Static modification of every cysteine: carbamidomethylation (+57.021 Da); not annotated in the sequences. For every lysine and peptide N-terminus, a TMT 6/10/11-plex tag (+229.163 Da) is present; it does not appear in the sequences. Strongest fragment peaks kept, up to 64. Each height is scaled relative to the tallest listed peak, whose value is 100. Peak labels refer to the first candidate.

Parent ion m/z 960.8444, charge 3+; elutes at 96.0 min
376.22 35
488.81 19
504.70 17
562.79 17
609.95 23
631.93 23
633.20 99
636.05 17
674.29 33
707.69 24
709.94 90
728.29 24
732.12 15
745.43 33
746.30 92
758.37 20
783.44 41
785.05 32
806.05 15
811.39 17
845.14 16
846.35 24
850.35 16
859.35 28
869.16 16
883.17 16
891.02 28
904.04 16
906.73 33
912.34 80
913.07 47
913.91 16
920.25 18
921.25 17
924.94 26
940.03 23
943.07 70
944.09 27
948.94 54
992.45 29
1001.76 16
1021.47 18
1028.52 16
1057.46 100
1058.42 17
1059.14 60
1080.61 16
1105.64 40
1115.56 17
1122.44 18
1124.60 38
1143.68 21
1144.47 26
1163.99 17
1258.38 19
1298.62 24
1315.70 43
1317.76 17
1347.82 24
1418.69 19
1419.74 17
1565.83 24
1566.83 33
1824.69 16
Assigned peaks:
633.20  y6
746.30  y7
859.35  y8
1057.46  y10
1144.47  y11
1315.70  y13
732.12  y14^2
992.45  b6
1105.64  b7
609.95  b8^2
674.29  b9^2
1418.69  b10
709.94  b10^2
1565.83  b11
783.44  b11^2
869.16  b13^2
912.34  b14^2
1124.60  b18^2
758.37  y15-18^2
1059.14  b17-18^2
1115.56  b18-18^2
728.29  b4 or y7-18
1058.42  y10 iso1
1419.74  b10 iso1
Call: WQALYTLLEAFGNSPTIIN(deam)GNATR
Reliability: likely, 70%
Also possible: WQALYTLLEAFGNSPTIINGN(deam)ATR (long shot, 20%)
From protein: Unconventional myosin-XVIIIa (MYO18A, Q92614)
Organism: Homo sapiens
Neutral mass: 2879.511 Da

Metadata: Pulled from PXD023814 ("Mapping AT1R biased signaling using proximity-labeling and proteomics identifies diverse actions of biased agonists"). The sample comes from Homo sapiens. Experimental condition: material: cells (streptavidin-enriched proximity-labeled proteins); genotype: doxycycline-inducible AT1R-APEX overexpression; extract: biotin-streptavidin enrichment; method: TMT multiplexed labeling, Orbitrap. For digestion, trypsin was used. MS2 fragmentation method: CID. Fragment tolerance: 0.5 m/z.